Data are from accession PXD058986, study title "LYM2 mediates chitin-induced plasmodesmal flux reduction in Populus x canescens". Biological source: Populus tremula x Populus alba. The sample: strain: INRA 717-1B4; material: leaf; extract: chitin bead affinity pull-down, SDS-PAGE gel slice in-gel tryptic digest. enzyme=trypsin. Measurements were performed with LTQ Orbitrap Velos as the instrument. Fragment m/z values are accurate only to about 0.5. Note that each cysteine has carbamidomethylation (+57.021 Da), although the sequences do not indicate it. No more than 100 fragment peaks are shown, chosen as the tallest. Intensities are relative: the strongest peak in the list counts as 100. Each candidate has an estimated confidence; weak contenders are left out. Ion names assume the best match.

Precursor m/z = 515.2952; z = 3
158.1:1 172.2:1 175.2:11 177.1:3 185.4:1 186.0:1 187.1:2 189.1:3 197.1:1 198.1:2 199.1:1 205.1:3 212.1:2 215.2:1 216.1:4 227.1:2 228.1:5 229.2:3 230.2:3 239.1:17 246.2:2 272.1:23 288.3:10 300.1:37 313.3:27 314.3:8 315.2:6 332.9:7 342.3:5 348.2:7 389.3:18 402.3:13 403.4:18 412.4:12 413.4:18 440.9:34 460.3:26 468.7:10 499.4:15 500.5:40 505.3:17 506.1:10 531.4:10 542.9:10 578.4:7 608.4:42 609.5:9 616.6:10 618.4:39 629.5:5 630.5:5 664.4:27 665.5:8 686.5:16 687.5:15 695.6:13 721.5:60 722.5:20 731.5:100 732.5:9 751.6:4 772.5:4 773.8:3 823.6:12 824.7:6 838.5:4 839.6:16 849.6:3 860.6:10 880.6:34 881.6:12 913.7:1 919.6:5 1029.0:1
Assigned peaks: y1 at 175.2 | y2 at 288.3 | y3 at 389.3 | y4 at 460.3 | y6 at 664.4 | y6(2+) at 332.9 | y7 at 721.5 | y8 at 849.6 | b7 at 695.6 | b8 at 823.6 | b8(2+) at 412.4 | b9 at 880.6 | b9(2+) at 440.9 | b11(2+) at 542.9 | b12(2+) at 578.4 | y5-H2O at 499.4 | b8-H2O(2+) at 403.4 | b10-H2O(2+) at 505.3 | y6 isotope at 665.5 | y7 isotope at 722.5 | b8 isotope at 824.7 | b9 isotope at 881.6
ID: SVRPVVGQGFGATIR
Confidence: 0.99
Modified residues: none
Calculated monoisotopic mass: 1542.8631 Da
Bonds covered: 7 of 14
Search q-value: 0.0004
Neutral mass: 1542.864 Da
Residues the ladder does not order: S1-G7, F10-G11